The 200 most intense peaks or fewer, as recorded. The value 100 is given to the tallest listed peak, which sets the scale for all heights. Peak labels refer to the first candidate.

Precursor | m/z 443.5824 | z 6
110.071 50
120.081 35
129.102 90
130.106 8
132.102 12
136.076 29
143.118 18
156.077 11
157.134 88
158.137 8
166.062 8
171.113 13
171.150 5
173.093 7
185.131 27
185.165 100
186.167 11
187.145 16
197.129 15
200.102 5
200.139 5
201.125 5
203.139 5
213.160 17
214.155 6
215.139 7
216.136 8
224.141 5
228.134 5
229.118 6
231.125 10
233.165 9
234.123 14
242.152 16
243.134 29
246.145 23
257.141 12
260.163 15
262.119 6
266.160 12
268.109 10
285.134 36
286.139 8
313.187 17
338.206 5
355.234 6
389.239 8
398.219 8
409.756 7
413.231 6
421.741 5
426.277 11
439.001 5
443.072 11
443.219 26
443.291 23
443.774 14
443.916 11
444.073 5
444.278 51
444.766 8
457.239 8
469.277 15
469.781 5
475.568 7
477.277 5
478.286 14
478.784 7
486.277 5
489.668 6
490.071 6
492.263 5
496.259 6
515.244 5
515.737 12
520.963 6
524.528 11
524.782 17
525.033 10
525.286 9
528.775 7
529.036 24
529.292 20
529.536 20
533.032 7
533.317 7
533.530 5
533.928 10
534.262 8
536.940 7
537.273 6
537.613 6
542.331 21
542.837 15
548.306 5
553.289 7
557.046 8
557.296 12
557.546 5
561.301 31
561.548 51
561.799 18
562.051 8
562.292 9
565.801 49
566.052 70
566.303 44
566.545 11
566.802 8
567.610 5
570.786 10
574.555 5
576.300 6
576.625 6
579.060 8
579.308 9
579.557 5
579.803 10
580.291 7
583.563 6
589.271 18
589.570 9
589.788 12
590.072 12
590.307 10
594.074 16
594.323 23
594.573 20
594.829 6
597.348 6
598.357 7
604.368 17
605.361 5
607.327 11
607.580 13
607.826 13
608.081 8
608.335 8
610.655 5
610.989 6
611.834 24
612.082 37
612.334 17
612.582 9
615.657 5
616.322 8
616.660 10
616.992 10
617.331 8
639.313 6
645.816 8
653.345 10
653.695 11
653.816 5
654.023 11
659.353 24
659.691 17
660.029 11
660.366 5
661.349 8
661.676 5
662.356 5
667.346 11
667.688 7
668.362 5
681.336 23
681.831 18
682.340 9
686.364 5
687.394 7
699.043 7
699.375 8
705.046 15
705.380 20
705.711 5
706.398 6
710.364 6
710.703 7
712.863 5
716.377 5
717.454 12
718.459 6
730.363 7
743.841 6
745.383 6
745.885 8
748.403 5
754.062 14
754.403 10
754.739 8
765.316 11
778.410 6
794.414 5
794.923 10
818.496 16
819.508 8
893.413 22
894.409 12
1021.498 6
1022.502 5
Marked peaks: [(132.102, "y1"), (389.239, "y3"), (604.368, "y5"), (717.454, "y6"), (818.496, "y7"), (409.756, "y7(2+)"), (478.286, "y8(2+)"), (542.331, "y9(2+)"), (616.660, "y16(3+)"), (659.353, "y17(3+)"), (705.046, "y18(3+)"), (754.062, "y19(3+)"), (213.160, "b2"), (243.134, "y2-H2O"), (469.277, "y8-H2O(2+)"), (533.317, "y9-H2O(2+)"), (778.410, "b14-H2O(2+)"), (185.165, "a2"), (398.219, "internal IFH"), (413.231, "internal FHK"), (110.071, "immonium H"), (120.081, "immonium F"), (136.076, "immonium Y"), (186.167, "a2+i"), (469.781, "y8-H2O(2+)+i"), (478.784, "y8(2+)+i"), (542.837, "y9(2+)+i"), (616.992, "y16(3+)+i"), (617.331, "y16(3+)+2i"), (659.691, "y17(3+)+i"), (660.029, "y17(3+)+2i"), (660.366, "y17(3+)+3i"), (705.380, "y18(3+)+i"), (705.711, "y18(3+)+2i"), (718.459, "y6+i"), (754.403, "y19(3+)+i"), (754.739, "y19(3+)+2i")]
Top candidate: LVAIFHKYSGREGDKHTLSKKEL, probability 99%
Bonds covered: 12 of 22
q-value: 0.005
Protein match: Protein S100-A6 (S100A6, P06703)
Residues: 12-34
Precursor neutral mass: 2655.451 Da
Residues the ladder does not order: L1-V2, A3-I4, Y8-D14, S19-K20, K21-E22

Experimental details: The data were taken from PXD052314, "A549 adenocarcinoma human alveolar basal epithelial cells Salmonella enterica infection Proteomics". Organisms in this study: Escherichia coli and Homo sapiens. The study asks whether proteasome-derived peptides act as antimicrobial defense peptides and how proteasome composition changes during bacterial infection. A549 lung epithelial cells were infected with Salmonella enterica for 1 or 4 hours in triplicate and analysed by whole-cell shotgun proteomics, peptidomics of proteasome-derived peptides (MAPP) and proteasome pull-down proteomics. Sample details: strain: A549; material: cells. The workflow contained no protease digestion step. These are HCD spectra acquired on Orbitrap Exploris 480.